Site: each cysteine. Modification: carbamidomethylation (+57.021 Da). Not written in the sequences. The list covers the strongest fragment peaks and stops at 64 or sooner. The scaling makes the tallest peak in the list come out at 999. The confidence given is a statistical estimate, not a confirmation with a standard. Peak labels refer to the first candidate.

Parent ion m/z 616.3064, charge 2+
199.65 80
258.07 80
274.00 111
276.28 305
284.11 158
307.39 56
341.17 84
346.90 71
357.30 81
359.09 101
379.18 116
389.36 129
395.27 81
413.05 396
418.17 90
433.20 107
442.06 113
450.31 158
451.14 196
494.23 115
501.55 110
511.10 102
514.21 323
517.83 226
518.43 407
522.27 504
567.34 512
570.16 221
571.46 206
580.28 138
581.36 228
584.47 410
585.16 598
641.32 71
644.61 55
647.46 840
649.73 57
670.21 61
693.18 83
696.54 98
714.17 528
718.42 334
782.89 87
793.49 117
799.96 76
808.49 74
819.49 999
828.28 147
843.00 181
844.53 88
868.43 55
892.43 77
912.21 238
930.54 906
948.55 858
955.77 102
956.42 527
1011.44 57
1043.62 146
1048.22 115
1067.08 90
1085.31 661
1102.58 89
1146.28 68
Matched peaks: y2-H2O 258.07 | y2 276.28 | b3 284.11 | y3 389.36 | b4-H2O 395.27 | b4 413.05 | b5 514.21 | y4 518.43 | b6 585.16 | y5 647.46 | b7 714.17 | y6 718.42 | y7 819.49 | y8 948.55 | b9 956.42 | b10 1085.31
Best match: [Formyl]-AALETAEEIEK (prob. 90%)
Formula: C52H86N12O22
Theoretical neutral mass: 1230.5980 Da
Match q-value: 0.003
Neutral mass: 1230.598 Da
Order taken from the database: A1-L3

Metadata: Source organism: Bacillus subtilis subsp. subtilis str. 168. Recorded for this sample: strain: 168; material: cells; medium: LB; extract: anti-FLAG affinity pull-down, in-gel tryptic digest. Digestion: trypsin. Which instrument? Q Exactive Plus. MS2 resolution: low (0.5 m/z tolerance).